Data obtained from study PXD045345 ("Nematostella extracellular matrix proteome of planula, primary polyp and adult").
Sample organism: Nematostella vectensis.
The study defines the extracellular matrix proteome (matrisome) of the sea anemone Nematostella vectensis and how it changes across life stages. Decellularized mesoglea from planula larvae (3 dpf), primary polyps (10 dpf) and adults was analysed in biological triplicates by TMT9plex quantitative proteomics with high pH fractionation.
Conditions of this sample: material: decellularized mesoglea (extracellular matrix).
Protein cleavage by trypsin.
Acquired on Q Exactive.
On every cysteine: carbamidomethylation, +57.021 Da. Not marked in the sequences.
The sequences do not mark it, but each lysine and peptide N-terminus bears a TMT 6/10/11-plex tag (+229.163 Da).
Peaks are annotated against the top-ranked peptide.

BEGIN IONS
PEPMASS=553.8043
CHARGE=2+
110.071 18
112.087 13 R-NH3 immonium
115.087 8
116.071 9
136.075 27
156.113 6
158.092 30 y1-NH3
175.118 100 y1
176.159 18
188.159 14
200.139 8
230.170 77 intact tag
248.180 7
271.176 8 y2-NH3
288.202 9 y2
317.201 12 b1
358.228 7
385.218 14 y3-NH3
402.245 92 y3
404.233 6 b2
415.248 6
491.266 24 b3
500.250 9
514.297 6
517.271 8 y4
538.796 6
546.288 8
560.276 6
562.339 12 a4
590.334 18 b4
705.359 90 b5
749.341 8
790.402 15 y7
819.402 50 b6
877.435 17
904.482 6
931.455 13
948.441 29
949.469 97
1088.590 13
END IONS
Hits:
1) SSSVDNLR (0.99)
Mods: only the fixed ones; Molecular formula: C42[13C]4H80N13[15N]O17; Calculated mass: 1105.5930 Da; Precursor mass error: +0.9 ppm; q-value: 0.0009; Protein match: Protein-tyrosine-phosphatase (NEMVEDRAFT_v1g246683, A7SQ18); Protein positions: 166-173; Species: Nematostella vectensis; Residues whose order the peaks leave open: none